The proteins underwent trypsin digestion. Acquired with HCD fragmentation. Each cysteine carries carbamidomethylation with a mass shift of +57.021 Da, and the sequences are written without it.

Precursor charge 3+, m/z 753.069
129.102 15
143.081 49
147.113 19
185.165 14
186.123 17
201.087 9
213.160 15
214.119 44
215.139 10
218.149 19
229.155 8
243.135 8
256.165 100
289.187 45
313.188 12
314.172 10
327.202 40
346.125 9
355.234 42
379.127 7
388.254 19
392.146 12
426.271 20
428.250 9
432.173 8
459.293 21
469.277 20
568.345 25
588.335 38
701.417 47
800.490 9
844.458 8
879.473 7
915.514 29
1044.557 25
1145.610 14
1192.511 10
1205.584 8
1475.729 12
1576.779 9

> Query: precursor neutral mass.
Using (m/z − 1.00728) × 3, the mass is 2256.185 Da.

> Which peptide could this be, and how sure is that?
[Carbamyl]-VLVNVLTSDQTEDVLEAVAAK [0.99]

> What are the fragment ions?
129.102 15 y1-H2O
143.081 49 b1
147.113 19 y1
185.165 14 int(LV-CO)
186.123 17 int(VN-CO)
201.087 9 int(EA)
213.160 15 int(LV)
214.119 44 int(VN)
215.139 10 int(LT)
218.149 19 y2
229.155 8 ?
243.135 8 int(LE)
256.165 100 b2
289.187 45 y3
313.188 12 int(VNV)
314.172 10 int(LEA)
327.202 40 int(LVN)
346.125 9 int(TED)
355.234 42 b3
379.127 7 ?
388.254 19 y4
392.146 12 ?
426.271 20 int(LVNV)
428.250 9 int(NVLT)
432.173 8 int(TSDQ)
459.293 21 y5
469.277 20 b4
568.345 25 b5
588.335 38 y6
701.417 47 y7
800.490 9 y8
844.458 8 ?
879.473 7 ?
915.514 29 y9
1044.557 25 y10
1145.610 14 y11
1192.511 10 ?
1205.584 8 ?
1475.729 12 y14
1576.779 9 y15

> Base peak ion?
Ion: b2. m/z: 256.165. Corresponds to the first 2 residues (VL), charge 1+.

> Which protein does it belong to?
Sorting nexin-17 (SNX17, Q15036), residues 129 to 149.